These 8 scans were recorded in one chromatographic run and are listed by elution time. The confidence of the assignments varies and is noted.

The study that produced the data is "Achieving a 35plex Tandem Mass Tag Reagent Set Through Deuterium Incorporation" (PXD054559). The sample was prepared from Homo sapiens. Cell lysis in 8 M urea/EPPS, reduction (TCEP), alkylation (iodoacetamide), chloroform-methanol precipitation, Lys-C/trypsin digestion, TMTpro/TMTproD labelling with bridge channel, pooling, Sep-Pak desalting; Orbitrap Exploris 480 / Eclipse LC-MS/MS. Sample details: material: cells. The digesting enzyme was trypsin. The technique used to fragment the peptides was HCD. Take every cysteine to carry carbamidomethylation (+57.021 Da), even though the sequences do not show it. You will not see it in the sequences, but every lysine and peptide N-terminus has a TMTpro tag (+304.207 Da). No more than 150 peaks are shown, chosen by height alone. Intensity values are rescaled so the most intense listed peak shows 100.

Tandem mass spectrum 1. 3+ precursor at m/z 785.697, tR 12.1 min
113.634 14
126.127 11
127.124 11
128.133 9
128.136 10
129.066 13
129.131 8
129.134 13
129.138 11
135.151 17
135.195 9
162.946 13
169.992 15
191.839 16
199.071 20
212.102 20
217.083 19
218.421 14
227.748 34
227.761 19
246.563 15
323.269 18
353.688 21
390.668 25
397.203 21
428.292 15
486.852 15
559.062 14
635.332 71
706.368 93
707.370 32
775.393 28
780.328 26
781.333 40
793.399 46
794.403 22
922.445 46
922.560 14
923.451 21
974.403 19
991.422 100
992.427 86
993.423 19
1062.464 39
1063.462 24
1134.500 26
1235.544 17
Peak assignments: 780.328 [y7], 390.668 [y7++], 991.422 [y9], 1062.464 [y10], 635.332 [b4], 706.368 [b5], 793.399 [b6], 922.445 [b7], 974.403 [y9-NH3], 775.393 [b6-H2O], 129.066 [int(GA)], 199.071 [int(SE-H2O)], 212.102 [int(PN)], 217.083 [int(SE)], 126.127 [reporter ion], 127.124 [reporter ion], 128.133 [reporter ion], 128.136 [reporter ion], 129.131 [reporter ion], 129.134 [reporter ion], 129.138 [reporter ion], 135.151 [reporter ion], 707.370 [b5 isotope], 794.403 [b6 isotope], 923.451 [b7 isotope], 992.427 [y9 isotope], 993.423 [y9 2nd isotope], 1063.462 [y10 isotope]
Plausible peptides:
#1 DSGAASEQATAAPNPCSSSSR: probable, 90%
Modifications: only the fixed ones
Intensity explained: 71%
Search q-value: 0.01

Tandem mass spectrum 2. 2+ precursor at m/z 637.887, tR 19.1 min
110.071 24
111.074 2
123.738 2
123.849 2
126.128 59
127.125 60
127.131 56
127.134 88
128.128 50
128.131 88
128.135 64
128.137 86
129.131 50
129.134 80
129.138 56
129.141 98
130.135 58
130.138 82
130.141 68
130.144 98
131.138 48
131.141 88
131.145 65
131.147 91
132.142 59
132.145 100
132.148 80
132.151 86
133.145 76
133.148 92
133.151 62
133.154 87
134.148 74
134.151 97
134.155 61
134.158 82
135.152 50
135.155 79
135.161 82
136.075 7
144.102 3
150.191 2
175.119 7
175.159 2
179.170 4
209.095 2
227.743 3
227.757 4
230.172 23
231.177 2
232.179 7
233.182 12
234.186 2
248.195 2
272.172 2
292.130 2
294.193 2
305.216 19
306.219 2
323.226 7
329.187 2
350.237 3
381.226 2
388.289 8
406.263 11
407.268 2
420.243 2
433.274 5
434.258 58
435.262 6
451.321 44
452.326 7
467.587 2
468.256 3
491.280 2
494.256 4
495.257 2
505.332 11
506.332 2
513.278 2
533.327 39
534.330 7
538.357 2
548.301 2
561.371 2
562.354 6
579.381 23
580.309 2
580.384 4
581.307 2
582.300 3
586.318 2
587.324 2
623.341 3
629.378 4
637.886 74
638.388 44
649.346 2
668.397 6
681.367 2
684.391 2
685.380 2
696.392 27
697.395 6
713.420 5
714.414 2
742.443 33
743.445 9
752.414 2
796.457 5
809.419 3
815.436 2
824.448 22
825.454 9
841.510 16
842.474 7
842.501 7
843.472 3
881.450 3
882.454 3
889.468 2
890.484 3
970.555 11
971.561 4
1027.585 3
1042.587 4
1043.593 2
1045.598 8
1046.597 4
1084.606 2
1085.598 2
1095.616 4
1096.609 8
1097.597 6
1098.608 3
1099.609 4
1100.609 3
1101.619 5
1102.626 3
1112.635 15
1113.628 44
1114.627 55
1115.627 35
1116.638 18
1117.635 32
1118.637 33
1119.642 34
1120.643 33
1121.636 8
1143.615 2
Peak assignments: none
Plausible peptides: not identified

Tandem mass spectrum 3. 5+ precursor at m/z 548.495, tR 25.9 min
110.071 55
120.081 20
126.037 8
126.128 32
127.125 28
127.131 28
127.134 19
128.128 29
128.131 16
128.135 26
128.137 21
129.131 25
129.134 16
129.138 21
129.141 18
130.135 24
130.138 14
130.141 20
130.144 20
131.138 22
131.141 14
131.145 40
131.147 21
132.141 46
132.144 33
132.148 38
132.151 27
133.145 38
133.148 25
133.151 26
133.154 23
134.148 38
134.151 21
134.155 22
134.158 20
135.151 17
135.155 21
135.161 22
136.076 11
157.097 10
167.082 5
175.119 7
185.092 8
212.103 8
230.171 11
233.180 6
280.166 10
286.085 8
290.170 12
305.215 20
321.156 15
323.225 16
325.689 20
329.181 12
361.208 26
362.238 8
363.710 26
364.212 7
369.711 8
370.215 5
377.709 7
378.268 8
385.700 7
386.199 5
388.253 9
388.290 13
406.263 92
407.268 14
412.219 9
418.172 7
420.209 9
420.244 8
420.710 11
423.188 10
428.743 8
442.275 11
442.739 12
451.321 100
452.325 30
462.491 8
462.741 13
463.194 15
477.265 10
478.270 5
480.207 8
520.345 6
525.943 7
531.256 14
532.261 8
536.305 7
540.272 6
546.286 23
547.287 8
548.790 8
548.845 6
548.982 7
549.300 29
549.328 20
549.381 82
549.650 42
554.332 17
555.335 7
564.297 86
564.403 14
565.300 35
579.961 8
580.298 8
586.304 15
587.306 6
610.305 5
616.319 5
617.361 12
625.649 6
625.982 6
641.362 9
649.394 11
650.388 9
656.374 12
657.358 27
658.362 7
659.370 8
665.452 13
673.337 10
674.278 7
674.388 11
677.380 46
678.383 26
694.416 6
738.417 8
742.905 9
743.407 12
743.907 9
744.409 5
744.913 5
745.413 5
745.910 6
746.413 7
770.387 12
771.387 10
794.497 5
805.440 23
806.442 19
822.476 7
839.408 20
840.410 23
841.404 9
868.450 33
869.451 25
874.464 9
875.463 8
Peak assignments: none
Plausible peptides: no peptide assigned

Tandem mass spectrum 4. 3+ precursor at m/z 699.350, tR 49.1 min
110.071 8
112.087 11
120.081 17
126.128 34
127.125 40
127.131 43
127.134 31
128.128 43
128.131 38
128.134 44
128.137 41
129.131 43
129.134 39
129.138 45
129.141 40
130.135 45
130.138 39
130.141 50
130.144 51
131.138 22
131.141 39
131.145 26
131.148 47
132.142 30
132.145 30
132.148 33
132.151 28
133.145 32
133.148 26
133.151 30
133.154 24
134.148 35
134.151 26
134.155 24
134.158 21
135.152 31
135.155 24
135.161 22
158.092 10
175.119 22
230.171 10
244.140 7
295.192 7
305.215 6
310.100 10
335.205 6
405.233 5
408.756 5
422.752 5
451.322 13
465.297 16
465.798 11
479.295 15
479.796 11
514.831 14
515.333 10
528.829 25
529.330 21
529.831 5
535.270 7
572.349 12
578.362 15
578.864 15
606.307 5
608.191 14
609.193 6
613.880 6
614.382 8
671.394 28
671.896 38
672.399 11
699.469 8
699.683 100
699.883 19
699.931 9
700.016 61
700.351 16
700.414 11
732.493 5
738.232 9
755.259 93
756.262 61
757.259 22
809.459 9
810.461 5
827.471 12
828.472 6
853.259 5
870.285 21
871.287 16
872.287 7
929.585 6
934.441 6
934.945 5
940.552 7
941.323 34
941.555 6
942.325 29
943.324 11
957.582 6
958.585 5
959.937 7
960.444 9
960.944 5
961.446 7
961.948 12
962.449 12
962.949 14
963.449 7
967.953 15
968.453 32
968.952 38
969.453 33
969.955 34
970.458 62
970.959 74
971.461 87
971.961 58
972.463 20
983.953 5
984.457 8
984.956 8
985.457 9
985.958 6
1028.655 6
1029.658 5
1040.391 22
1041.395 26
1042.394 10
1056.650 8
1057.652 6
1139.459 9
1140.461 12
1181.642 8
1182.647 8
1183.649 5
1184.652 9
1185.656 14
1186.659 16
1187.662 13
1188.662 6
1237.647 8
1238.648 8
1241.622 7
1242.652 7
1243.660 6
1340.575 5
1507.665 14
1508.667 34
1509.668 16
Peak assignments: none
Plausible peptides: no reliable match

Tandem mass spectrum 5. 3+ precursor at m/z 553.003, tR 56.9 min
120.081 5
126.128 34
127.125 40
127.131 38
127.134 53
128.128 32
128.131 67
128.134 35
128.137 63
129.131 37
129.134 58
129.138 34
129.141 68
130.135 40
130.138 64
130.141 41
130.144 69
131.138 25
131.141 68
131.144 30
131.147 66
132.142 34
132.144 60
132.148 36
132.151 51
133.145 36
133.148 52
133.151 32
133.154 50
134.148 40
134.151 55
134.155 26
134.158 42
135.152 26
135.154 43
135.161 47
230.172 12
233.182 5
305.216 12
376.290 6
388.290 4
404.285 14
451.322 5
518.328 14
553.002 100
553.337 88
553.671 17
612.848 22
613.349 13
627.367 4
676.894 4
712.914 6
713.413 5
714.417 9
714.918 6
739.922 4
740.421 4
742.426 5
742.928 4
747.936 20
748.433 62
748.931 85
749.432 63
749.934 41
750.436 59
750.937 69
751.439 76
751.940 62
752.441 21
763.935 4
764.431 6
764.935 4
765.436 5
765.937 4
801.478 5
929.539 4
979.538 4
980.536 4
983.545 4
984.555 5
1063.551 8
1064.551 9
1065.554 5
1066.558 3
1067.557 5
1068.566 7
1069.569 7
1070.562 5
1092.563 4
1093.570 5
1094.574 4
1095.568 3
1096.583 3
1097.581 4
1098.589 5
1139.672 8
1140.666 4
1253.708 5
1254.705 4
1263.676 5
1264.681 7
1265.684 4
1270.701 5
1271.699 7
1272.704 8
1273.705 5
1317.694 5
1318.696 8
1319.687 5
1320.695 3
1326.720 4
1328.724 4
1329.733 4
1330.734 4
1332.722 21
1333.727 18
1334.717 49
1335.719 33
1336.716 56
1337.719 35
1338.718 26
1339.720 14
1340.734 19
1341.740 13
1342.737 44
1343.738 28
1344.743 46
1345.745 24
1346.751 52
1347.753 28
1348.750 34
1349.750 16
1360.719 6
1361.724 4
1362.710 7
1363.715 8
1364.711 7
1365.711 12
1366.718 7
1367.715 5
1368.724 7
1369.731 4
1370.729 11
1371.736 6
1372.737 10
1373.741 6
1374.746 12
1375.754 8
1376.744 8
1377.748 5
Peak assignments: none
Plausible peptides: none found

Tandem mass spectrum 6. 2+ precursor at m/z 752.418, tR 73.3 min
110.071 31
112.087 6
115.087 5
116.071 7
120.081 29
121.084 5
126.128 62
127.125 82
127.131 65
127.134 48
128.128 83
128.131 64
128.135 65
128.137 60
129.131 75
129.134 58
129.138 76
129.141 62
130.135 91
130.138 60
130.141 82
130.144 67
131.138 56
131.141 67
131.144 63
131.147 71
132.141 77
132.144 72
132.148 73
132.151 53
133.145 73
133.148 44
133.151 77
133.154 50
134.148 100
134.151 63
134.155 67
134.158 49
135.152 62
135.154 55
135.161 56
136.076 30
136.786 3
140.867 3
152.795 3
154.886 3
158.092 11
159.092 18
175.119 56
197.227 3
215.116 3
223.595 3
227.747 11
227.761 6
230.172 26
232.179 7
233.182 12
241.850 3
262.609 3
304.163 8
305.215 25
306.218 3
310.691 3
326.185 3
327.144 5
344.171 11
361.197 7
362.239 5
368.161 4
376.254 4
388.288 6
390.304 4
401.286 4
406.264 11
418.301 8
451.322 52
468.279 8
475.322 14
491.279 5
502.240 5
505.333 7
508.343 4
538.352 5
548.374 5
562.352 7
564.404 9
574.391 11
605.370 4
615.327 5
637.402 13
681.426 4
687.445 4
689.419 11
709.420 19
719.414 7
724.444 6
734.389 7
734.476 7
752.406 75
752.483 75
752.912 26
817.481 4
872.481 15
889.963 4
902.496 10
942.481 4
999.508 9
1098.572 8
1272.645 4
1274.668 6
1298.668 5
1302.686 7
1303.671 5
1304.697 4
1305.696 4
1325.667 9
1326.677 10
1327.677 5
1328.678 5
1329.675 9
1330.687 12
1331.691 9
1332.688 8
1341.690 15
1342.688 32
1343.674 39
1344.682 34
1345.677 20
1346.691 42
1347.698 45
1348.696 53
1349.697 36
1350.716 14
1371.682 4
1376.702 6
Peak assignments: 175.119 [y1], 361.197 [y2], 942.481 [y7], 999.508 [y8], 1098.572 [y9], 406.264 [b1], 505.333 [b2], 562.352 [b3], 709.420 [b4], 872.481 [b5], 158.092 [y1-NH3], 344.171 [y2-NH3], 502.240 [y4-NH3], 615.327 [y5-NH3], 681.426 [a4], 304.163 [int(VGF)], 368.161 [int(GFY)], 112.087 [imm(R-NH3)], 120.081 [imm(F)], 136.076 [imm(Y)], 159.092 [imm(W)], 305.215 [cleaved tag], 126.128 [reporter ion], 127.125 [reporter ion], 127.131 [reporter ion], 127.134 [reporter ion], 128.128 [reporter ion], 128.131 [reporter ion], 128.135 [reporter ion], 128.137 [reporter ion], 129.131 [reporter ion], 129.134 [reporter ion], 129.138 [reporter ion], 129.141 [reporter ion], 130.135 [reporter ion], 130.138 [reporter ion], 130.141 [reporter ion], 130.144 [reporter ion], 131.138 [reporter ion], 131.141 [reporter ion], 131.144 [reporter ion], 131.147 [reporter ion], 132.141 [reporter ion], 132.144 [reporter ion], 132.148 [reporter ion], 132.151 [reporter ion], 133.145 [reporter ion], 133.148 [reporter ion], 133.151 [reporter ion], 133.154 [reporter ion], 134.148 [reporter ion], 134.151 [reporter ion], 134.155 [reporter ion], 134.158 [reporter ion], 135.152 [reporter ion], 135.154 [reporter ion], 135.161 [reporter ion], 121.084 [imm(F) isotope], 306.218 [cleaved tag isotope]
Plausible peptides:
#1 TVGFYLGTWR: probable, 95%
Modifications: only the fixed ones
Intensity explained: 73%
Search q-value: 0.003

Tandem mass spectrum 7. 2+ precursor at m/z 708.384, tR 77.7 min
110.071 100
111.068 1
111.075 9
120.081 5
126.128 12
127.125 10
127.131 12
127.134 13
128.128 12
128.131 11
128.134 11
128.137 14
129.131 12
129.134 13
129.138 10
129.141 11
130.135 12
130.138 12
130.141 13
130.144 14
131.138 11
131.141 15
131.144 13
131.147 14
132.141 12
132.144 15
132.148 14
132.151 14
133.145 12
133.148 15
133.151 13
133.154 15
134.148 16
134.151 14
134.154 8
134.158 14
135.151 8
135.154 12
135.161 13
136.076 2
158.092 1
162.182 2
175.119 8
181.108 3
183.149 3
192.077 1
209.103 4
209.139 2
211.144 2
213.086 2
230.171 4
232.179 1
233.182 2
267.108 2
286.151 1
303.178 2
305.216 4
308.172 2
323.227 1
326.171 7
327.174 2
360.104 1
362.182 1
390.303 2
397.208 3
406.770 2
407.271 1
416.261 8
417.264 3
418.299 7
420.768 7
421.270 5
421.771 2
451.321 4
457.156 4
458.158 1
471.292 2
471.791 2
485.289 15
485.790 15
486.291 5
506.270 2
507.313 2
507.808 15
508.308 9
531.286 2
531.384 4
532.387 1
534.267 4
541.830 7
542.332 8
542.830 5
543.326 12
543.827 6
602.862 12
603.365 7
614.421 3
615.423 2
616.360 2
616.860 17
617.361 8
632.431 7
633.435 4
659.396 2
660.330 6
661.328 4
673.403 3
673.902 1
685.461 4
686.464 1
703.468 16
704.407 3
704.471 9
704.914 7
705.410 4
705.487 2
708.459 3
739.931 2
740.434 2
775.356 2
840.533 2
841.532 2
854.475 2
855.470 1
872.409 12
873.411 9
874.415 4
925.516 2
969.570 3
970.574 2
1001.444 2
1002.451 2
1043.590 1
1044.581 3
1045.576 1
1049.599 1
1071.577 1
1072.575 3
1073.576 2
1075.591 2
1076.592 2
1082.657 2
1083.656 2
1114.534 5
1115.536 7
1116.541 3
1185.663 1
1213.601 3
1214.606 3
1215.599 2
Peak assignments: none
Plausible peptides: unknown
A peptide near this m/z would explain some peaks: LLTAHELPLDAHVLEPDEDLQR (4+, m/z 707.88): 175.119 [y1], 303.178 [y2], 416.261 [y3], 531.286 [y4], 531.384 [b2], 632.431 [b3], 660.330 [y5], 703.468 [b4], 775.356 [y6], 872.409 [y7], 969.570 [b6], 1082.657 [b7], 1114.534 [y9], 1213.601 [y10]

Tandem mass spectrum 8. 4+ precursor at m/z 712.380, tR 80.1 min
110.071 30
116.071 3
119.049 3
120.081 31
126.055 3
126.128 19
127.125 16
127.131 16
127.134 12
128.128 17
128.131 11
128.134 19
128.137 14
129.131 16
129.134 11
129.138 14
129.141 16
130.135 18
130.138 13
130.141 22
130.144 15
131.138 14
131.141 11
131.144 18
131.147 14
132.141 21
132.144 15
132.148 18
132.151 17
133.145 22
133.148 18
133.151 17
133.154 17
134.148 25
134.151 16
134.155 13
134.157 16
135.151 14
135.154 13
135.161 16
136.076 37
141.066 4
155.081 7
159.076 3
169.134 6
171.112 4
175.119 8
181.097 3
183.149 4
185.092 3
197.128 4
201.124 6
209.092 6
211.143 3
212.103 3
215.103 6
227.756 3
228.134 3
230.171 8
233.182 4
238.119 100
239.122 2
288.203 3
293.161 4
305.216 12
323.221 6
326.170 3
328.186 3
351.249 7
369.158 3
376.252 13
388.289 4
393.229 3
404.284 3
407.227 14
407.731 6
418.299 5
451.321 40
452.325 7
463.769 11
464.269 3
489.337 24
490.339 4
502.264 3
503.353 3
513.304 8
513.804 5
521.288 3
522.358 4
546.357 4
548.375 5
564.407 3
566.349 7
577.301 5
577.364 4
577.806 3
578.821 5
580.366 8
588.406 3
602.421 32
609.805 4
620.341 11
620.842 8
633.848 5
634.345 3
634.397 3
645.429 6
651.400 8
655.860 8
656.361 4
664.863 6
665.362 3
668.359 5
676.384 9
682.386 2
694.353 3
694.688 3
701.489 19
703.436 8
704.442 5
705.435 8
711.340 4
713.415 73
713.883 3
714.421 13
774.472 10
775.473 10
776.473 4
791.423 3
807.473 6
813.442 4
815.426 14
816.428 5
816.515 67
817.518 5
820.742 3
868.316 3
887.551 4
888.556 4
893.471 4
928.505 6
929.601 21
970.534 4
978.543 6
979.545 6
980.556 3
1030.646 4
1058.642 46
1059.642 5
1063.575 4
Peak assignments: none
Plausible peptides: no confident match